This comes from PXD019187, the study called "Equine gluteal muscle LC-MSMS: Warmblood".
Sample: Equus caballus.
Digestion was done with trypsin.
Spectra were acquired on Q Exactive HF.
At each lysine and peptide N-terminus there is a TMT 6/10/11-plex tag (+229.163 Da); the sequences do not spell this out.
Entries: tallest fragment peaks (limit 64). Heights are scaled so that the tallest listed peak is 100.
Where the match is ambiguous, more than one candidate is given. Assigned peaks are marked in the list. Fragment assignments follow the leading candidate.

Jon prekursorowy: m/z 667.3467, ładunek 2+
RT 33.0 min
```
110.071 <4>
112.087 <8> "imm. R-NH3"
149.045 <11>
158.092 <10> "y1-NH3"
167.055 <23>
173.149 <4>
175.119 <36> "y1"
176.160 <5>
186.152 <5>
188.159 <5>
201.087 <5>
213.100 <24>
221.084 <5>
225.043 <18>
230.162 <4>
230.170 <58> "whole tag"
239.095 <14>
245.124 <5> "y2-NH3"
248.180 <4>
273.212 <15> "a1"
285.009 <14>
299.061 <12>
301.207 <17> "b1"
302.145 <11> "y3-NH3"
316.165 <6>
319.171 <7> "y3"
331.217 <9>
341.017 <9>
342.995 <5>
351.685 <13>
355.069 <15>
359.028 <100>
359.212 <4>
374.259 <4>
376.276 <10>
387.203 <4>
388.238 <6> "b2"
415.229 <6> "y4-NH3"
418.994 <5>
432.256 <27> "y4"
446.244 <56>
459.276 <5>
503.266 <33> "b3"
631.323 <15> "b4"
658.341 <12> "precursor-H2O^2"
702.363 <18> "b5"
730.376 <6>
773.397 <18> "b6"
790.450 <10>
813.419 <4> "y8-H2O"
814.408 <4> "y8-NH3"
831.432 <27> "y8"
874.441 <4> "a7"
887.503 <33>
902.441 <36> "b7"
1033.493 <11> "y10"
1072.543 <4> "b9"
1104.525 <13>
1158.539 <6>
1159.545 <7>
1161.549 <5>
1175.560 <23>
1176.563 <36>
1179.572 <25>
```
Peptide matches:
#1 ASDQAAEIGSR, probability 0.99
PTMs: only the fixed ones
Elemental formula: C51[13C]4H93N16[15N]O21
Precursor mass error: -3.6 ppm
Backbone bonds with an ion: 10 of 10
Species: Equus caballus
Residues whose order the peaks leave open: none